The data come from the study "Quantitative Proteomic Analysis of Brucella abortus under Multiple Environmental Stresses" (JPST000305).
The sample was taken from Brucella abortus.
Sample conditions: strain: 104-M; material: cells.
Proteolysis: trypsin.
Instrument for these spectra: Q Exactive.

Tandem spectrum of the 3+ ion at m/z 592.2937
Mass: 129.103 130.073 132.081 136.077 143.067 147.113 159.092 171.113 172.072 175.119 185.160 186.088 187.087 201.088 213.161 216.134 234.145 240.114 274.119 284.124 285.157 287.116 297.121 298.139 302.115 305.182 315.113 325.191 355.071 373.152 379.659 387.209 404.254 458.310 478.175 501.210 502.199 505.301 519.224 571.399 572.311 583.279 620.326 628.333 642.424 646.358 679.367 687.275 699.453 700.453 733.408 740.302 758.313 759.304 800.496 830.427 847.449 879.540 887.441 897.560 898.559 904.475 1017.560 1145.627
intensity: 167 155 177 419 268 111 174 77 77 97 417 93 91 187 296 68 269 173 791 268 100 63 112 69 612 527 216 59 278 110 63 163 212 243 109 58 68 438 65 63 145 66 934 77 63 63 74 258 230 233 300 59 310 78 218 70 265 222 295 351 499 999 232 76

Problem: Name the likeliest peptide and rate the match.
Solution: {"DWAEQGALGNLDTVASK": "very strong"}

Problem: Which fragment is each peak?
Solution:
y1-H2O: 129.103
y1: 147.113
immonium W: 159.092
internal LG: 171.113
internal GN: 172.072
internal QG: 186.088
internal AE: 201.088
y2-H2O: 216.134
y2: 234.145
a2: 274.119
internal LGN: 285.157
b2: 302.115
y3: 305.182
b3: 373.152
y4: 404.254
b4: 502.199
y5: 505.301
y6: 620.326
y13-H2O^2: 628.333
b6: 687.275
y7: 733.408
b7-H2O: 740.302
b7: 758.313
y16^2: 830.427
y8: 847.449
y9-NH3: 887.441
y9: 904.475
y10: 1017.560
y12: 1145.627

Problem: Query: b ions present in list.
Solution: b2, b3, b4, b6 and b7.

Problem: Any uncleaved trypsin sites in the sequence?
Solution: The peptide contains none.

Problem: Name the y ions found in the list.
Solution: y1, y2, y3, y4, y5, y6, y7, y8, y9, y10, y12 and y16.

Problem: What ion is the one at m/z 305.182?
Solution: The peak at m/z 305.182 comes from y3, that is, the last 3 residues (ASK), charge 1+.